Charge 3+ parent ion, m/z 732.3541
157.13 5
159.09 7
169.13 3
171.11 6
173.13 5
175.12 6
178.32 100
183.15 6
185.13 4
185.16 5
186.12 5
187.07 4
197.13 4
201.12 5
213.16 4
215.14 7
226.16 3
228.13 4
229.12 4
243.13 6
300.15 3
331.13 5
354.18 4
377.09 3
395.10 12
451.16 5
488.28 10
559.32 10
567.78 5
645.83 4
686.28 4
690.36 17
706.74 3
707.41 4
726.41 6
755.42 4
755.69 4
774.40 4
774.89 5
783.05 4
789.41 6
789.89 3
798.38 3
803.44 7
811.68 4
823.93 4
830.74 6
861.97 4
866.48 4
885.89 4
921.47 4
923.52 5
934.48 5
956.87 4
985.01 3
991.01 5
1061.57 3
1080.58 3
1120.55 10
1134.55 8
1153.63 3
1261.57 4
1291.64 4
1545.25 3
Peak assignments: 175.12 (y1+) | 215.14 (a2+) | 243.13 (b2+) | 488.28 (y4+) | 559.32 (y5+) | 690.36 (y6+) | 803.44 (y7+) | 934.48 (y8+) | 1120.55 (y10+) | 1261.57 (b12+)
Candidate peptides:
- EIDNAFGTNIGEMLMAAIER [good]
Elemental formula: C93H151N25O32S2 | Monoisotopic mass: 2194.0398 Da | Precursor error: +0.3 ppm | Share of listed intensity explained: 20%

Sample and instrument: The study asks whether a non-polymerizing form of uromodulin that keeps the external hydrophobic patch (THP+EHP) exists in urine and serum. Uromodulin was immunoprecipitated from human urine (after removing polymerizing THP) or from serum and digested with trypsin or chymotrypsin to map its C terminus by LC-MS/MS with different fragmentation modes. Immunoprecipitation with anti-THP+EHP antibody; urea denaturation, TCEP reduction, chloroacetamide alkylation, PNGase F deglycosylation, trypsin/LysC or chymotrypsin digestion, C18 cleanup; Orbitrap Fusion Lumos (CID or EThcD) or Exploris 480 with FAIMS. The sample: organism: Homo sapiens; method: Orbitrap Fusion Lumos, trypsin digest, EThcD. Digestion was done with trypsin. Precursor fragmentation: HCD.